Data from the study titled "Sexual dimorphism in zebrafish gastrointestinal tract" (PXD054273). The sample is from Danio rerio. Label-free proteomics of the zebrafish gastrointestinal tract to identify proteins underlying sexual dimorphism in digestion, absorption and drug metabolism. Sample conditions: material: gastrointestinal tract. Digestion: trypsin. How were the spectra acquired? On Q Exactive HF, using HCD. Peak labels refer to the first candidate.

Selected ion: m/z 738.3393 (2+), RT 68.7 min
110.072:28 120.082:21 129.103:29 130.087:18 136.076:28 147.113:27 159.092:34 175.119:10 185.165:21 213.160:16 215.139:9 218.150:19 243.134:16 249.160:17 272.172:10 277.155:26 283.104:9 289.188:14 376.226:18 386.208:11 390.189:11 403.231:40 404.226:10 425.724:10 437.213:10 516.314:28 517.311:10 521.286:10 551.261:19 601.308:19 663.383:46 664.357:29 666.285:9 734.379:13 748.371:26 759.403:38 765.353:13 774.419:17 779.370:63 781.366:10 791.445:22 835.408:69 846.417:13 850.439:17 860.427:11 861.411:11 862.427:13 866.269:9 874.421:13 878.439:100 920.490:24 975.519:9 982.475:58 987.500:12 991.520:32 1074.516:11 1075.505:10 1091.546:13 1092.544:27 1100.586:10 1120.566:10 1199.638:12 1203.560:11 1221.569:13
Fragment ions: immonium F at 120.08; immonium Y at 136.08; immonium W at 159.09; y1 at 175.12; y2 at 272.17; y5 at 601.31; y6 at 748.37; y7 at 835.41; y8 at 982.48
Candidate: YGSWFSFSQNPR - confident, 99%
Modifications: none | Mass error: +0.7 ppm | Bonds covered: 6 of 11 | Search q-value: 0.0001 | From protein: Phospholipase B-like (plbd2, A2RV19) | Location: 407-418 | Species: Danio rerio | Neutral mass: 1474.664 Da
Probable second peptide in the scan: LGEHNIDVLEGNEQFINAAK, 3+, precursor 737.71. Ions: y1 at 147.11; y2 at 218.15; y3 at 289.19; y4 at 403.23; b4 at 437.21; y5 at 516.31; b5 at 551.26; y6 at 663.38; b7 at 779.37; y7 at 791.45; b8 at 878.44; y8 at 920.49; b9 at 991.52; y10 at 1091.55; b10 at 1120.57